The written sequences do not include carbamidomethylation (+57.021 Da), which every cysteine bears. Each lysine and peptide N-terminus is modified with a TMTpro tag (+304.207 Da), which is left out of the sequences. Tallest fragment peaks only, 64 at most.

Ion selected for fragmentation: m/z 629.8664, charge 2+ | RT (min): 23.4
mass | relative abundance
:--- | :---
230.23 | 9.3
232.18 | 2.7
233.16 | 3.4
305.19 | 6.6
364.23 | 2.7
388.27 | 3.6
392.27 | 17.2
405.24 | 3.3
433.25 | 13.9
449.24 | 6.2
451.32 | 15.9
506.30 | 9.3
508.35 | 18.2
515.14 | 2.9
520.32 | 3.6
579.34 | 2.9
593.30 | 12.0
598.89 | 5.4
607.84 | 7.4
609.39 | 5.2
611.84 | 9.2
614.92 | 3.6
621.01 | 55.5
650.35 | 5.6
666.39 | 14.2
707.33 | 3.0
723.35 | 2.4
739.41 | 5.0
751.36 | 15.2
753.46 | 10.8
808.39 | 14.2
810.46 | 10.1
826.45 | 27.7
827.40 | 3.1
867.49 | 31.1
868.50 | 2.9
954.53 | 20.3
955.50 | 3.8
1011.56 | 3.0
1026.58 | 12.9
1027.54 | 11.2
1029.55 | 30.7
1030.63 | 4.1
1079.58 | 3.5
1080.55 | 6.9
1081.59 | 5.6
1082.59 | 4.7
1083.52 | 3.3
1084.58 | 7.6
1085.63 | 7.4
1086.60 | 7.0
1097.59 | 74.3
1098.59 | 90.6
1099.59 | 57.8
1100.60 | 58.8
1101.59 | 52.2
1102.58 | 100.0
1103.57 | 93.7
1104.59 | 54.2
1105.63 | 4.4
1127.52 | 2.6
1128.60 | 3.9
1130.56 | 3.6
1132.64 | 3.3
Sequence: SGGSGTGK
Confidence: confident
Runners-up: none found
Modifications: only the fixed ones | Monoisotopic mass: 1257.7174 Da | Precursor error: +0.7 ppm | Intensity explained: 24% | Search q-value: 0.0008 | Protein match: Prefoldin subunit 2 (Pfdn2, B0BN18) | Position in protein: 11-18 | Order not fixed by the main ion series: none
Matched peaks: y1 451.32 | y2 508.35 | y3 609.39 | y4 666.39 | y5 753.46 | y6 810.46 | y7 867.49 | b1 392.27 | b2 449.24 | b3 506.30 | b4 593.30 | b5 650.35 | b6 751.36 | b7 808.39 | y1-18 433.25 | a1 364.23 | a6 723.35 | prec-18^2+ 621.01 | y7 13C 868.50

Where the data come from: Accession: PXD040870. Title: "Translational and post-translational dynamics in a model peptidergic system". The material is from Rattus norvegicus. enzyme=trypsin. For these measurements the instrument was Orbitrap Fusion Lumos and fragmentation was done by CID. MS2 resolution: low (0.5 m/z tolerance).